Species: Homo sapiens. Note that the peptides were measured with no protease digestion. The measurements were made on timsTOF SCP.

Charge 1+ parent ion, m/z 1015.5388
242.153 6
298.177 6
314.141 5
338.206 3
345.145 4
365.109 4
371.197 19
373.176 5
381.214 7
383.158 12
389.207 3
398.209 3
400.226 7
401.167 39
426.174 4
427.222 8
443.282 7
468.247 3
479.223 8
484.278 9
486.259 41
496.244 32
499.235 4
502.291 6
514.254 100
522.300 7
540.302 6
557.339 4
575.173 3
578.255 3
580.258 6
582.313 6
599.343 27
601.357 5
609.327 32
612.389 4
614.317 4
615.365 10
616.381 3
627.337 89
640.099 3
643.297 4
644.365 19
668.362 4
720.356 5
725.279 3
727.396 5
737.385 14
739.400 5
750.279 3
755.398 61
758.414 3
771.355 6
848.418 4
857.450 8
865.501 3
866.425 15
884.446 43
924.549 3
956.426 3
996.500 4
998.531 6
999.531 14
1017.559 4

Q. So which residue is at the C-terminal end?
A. L/I, that is, leucine or isoleucine.

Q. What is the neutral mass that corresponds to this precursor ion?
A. Neutral mass = 1 × (m/z − 1.00728) = 1014.532 Da.

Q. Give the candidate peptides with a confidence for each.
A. SPSEILQEL
Match probability: 90%
Next best: DIGDLLEQL, 5%

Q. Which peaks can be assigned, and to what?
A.
514.254: b5
627.337: b6
755.398: b7
884.446: b8
486.259: a5
401.167: b4
609.327: b6-H2O
496.244: b5-H2O
599.343: a6
371.197: y3-H2O
866.425: b8-H2O
737.385: b7-H2O
383.158: b4-H2O
615.365: y5
484.278: y4-H2O
427.222: PSEI internal
242.153: LQ internal
502.291: y4
540.302: PSEIL internal
998.531: prec-NH3
314.141: PSE internal
373.176: a4
727.396: y6-NH3
668.362: PSEILQ internal
389.207: y3

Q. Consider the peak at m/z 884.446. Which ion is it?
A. m/z: 884.446 | Ion: b8 | Description: the first 8 residues (SPSEILQE), charge 1+